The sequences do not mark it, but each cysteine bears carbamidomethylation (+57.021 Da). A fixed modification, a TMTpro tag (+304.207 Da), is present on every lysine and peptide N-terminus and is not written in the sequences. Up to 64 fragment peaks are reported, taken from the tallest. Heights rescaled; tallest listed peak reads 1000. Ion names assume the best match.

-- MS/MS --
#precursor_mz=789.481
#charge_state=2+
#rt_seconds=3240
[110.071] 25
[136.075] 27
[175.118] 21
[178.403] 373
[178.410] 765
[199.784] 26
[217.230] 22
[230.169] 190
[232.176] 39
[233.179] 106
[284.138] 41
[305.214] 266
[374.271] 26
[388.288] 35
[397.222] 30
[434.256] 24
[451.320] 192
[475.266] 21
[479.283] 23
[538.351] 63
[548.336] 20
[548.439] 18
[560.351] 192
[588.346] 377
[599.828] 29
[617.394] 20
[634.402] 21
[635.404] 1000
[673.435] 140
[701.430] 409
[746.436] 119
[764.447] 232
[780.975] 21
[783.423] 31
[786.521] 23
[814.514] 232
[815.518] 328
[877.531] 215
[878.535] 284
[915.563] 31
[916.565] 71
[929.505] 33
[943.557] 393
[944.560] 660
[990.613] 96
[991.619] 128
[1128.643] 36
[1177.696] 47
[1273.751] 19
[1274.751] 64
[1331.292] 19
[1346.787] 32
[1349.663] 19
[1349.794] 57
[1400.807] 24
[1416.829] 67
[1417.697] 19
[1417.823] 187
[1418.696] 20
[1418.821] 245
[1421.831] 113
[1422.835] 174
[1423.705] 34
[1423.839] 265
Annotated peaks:
m/z 451.320: y1
m/z 538.351: y2
m/z 635.404: y3
m/z 764.447: y4
m/z 877.531: y5
m/z 990.613: y6
m/z 588.346: b2
m/z 701.430: b3
m/z 814.514: b4
m/z 943.557: b5
m/z 617.394: y3-H2O
m/z 746.436: y4-H2O
m/z 374.271: a1
m/z 560.351: a2
m/z 673.435: a3
m/z 786.521: a4
m/z 915.563: a5
m/z 305.214: tag ion
First choice: PWILEPSK (confident)
PTMs: only the fixed ones | Elemental formula: C63[13C]14H122N12[15N]4O18 | Theoretical neutral mass: 1576.9474 Da | Share of listed intensity explained: 45% | Source protein: Nuclear pore membrane glycoprotein 210 (NUP210, Q8TEM1) | Location: 670-677 | Taxon: Homo sapiens | Precursor neutral mass: 1576.947 Da | Residues the ladder does not order: P1-W2

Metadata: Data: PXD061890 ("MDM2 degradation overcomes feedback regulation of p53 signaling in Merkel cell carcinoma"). The biological source of the sample is Homo sapiens. The study tests whether degrading MDM2 (KTX-049, KT-253) activates p53 more potently than inhibiting it (DS-3032) in Merkel cell carcinoma. In this dataset, virus-positive MCC cell lines MKL-1 and WaGa were treated in triplicate with DMSO, KTX-049 or DS-3032 for 1 or 24 h. Their proteomes were profiled by TMT multiplexing, with each run being one fraction of a cell-line plex. The peptides come from proteins digested with trypsin. Measured on Orbitrap Fusion Lumos (HCD).